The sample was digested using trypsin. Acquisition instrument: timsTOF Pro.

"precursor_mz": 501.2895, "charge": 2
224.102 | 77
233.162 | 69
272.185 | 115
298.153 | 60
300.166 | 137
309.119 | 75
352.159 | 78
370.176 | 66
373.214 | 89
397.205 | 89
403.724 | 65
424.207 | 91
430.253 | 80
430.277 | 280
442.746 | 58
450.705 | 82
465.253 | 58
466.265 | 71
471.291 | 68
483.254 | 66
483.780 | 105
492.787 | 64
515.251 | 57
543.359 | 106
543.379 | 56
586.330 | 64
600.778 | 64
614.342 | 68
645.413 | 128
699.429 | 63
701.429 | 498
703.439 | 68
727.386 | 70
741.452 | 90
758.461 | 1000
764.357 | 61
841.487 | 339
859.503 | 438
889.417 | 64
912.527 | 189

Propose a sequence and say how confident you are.
1) AATGGTLLAAR, probability 99%

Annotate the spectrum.
758.46 y8; 701.43 y7; 859.50 y9; 841.49 y9-18; 430.28 y4; 912.53 y10-18; 300.17 y3-17; 272.19 y5^2; 543.36 y5; 430.25 y9^2

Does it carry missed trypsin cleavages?
The peptide contains none.

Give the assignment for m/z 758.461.
Ion: y8. m/z: 758.461. Corresponds to the last 8 residues (GGTLLAAR), charge 1+.